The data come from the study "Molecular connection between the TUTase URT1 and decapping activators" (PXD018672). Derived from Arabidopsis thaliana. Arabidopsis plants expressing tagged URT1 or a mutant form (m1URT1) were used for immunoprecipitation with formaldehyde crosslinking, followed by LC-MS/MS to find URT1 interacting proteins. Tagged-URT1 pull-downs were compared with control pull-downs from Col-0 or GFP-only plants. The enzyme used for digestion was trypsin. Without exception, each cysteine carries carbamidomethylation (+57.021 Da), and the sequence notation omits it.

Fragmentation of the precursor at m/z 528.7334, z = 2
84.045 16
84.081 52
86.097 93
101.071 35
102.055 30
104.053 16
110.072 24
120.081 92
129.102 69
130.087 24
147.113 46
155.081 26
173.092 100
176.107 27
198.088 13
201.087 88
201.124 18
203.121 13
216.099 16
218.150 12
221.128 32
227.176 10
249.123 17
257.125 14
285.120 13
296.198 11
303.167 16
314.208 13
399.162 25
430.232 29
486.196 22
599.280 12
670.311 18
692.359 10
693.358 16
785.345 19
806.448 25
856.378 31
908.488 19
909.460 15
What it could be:
  AEADALSHGDA	0.99
Precursor mass error: +0.3 ppm
Matched intensity: 41%
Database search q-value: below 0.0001
Neutral mass: 1055.452 Da
Annotation: 84.05 = E-H2O immonium, 86.10 = L/I immonium, 102.06 = E immonium, 110.07 = H immonium, 173.09 = a2, 201.09 = b2, 399.16 = y4, 486.20 = y5, 599.28 = y6, 670.31 = y7, 785.35 = y8, 856.38 = y9